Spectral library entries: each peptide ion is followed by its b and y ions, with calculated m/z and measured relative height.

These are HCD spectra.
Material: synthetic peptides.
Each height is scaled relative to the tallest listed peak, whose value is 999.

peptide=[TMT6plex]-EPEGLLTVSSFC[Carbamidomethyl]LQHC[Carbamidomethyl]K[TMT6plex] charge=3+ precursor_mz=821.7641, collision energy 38
337.186 410 y3++
359.213 679 b1
376.276 919 y1
457.758 60 y5++
536.306 999 y2
537.773 80 y6++
585.308 160 b3
642.330 370 b4
654.823 130 y8++
673.365 929 y3
698.339 110 y9++
755.414 919 b5
801.424 340 y4
868.498 490 b6
914.508 210 y5
969.545 280 b7
1068.614 160 b8
1074.539 130 y6
1155.646 150 b9
1221.607 90 y7
1395.671 220 y9

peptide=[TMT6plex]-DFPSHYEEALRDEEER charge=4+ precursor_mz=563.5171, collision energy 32
175.119 160 y1
304.162 170 y2
345.197 150 b1
407.208 210 b5++
433.204 20 y3
488.740 50 b6++
492.266 310 b2
509.252 90 y8++
525.598 10 b11+++
525.906 260 y12+++
553.261 60 b7++
573.773 150 y9++
587.268 60 y14+++
589.318 30 b3
617.783 50 b8++
636.290 60 y15+++
638.294 460 y10++
649.969 80 b14+++
653.301 40 b9++
676.350 470 b4
692.983 40 b15+++
719.826 999 y11++
788.355 170 y12++
813.409 50 b5
831.871 130 y13++
880.398 20 y14++

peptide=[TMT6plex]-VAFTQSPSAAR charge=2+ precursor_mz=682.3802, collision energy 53
175.119 999 y1
246.156 130 y2
317.193 70 y3
329.239 869 b1
400.276 939 b2
404.225 30 y4
501.278 100 y5
547.344 370 b3
588.310 30 y6
648.392 120 b4
776.450 40 b5
863.482 10 b6

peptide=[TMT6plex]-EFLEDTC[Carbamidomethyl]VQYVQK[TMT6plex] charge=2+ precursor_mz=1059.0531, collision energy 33
359.213 829 b1
376.276 799 y1
504.334 999 y2
506.281 619 b2
603.403 549 y3
619.365 559 b3
748.408 390 b4
766.466 460 y4
863.435 879 b5
894.525 340 y5
964.482 220 b6
993.593 150 y6
1124.513 370 b7
1153.624 140 y7
1223.582 270 b8
1254.671 360 y8
1351.640 270 b9
1369.698 140 y9
1498.741 130 y10
1514.703 130 b10
1611.825 90 y11
1613.772 120 b11
1741.830 30 b12

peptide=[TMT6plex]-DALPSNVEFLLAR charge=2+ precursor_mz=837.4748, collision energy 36
175.119 260 y1
246.156 50 y2
345.197 440 b1
359.240 50 y3
416.234 799 b2
472.324 40 y4
529.318 879 b3
573.319 20 y10++
619.393 230 y5
626.371 20 b4
713.403 50 b5
748.435 50 y6
827.446 210 b6
847.504 30 y7
926.514 90 b7
961.547 40 y8
1048.579 80 y9
1055.557 190 b8
1145.631 999 y10
1202.625 100 b9
1258.715 160 y11
1315.710 70 b10
1329.753 300 y12
1428.794 30 b11
1499.831 40 b12

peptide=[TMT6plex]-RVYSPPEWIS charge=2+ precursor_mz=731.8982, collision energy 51
106.050 30 y1
219.134 50 y2
386.271 999 b1
416.748 350 b5++
465.274 190 b6++
485.340 320 b2
648.403 310 b3
735.435 380 b4
929.541 60 b6
1058.583 380 b7

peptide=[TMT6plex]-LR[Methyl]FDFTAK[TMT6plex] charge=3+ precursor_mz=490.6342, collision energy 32
257.189 30 b2++
274.684 20 y3++
343.254 10 b1
376.276 100 y1
388.237 999 b4++
447.313 230 y2
461.771 40 b5++
512.295 40 b6++
547.813 30 b7++
548.361 140 y3
564.324 10 y7++
695.429 300 y4
775.466 30 b4
957.524 10 y6

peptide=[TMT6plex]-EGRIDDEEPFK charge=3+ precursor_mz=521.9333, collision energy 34
147.113 190 y1
286.671 30 b3++
294.181 50 y2
359.213 30 b1
391.234 170 y3
400.727 150 b5++
458.240 270 b6++
520.277 10 y4
522.762 330 b7++
587.283 999 b8++
635.809 330 b9++
649.319 20 y5
709.344 240 b10++
764.346 20 y6
1173.558 10 b8

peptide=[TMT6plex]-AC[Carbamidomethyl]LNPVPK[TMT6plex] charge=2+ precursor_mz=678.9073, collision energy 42
301.207 200 b1
376.276 100 y1
461.238 390 b2
473.328 999 y2
572.397 30 y3
574.322 170 b3
669.450 90 y4
688.365 460 b4
783.493 20 y5
785.418 100 b5
884.486 80 b6